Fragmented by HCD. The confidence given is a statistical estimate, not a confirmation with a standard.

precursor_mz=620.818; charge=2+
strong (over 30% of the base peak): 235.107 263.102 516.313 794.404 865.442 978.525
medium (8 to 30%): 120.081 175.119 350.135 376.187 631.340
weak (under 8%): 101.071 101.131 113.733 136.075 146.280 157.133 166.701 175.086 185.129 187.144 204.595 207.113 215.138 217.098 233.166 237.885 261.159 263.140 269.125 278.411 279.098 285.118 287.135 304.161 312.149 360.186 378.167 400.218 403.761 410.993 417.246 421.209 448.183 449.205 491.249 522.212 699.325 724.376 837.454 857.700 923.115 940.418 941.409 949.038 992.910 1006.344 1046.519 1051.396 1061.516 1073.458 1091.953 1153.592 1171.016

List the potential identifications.
DFIAYDVLER (99%)

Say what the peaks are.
{"F immonium": 120.081, "Y immonium": 136.075, "internal IA-CO": 157.133, "y1": 175.119, "internal IA": 185.129, "internal FI-CO": 233.166, "a2": 235.107, "internal FI": 261.159, "b2": 263.102, "internal YD": 279.098, "y2-NH3": 287.135, "y2": 304.161, "internal AYD": 350.135, "b3": 376.187, "internal YDV": 378.167, "y3-NH3": 400.218, "y3": 417.246, "internal AYDV": 449.205, "internal YDVL": 491.249, "y4": 516.313, "y5": 631.340, "y6": 794.404, "y7": 865.442, "y8": 978.525}

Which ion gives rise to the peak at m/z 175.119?
What appears at m/z 175.119 is y1, namely the last residue (R), charge 1+.